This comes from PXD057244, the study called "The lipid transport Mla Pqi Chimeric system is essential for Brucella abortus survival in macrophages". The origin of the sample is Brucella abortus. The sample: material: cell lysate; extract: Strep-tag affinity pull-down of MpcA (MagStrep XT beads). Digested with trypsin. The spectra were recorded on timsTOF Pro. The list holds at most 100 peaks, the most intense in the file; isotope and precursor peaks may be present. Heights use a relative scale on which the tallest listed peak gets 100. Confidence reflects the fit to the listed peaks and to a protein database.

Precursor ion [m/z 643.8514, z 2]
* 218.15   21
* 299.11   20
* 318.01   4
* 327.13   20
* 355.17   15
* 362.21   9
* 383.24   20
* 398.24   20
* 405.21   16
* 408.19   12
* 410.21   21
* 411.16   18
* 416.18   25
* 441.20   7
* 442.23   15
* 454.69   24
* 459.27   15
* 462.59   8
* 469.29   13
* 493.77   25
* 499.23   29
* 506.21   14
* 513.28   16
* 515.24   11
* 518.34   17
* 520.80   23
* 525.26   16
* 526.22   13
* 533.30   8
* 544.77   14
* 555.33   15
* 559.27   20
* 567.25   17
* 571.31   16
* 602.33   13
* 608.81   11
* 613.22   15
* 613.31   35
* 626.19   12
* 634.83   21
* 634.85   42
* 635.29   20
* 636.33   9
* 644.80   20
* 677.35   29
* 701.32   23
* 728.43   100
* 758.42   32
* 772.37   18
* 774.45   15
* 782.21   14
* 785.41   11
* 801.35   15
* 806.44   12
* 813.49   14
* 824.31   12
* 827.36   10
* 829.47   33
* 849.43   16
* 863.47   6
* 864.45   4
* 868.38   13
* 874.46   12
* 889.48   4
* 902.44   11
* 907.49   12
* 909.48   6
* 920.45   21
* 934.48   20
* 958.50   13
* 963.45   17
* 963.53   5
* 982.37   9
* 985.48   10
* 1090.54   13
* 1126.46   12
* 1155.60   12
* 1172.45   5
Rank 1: LDTQTPVGLSGAK
Conf.: 0.90
PTMs: none
Formula: C55H95N15O20
Calculated monoisotopic mass: 1285.6878 Da
Matched intensity: 21%
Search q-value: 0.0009
From protein: N-acetylneuraminate epimerase (nanM, Q577K1)
Protein positions: 130-142
Taxon: Brucella abortus
Precursor neutral mass: 1285.688 Da
What each peak is: 218.15 is y2, 362.21 is y4, 728.43 is y8, 829.47 is y9, 559.27 is b5, 520.80 is y11-18^2, 1155.60 is y12-18, 441.20 is b4-17, 907.49 is b9-18, 634.85 is precursor-18^2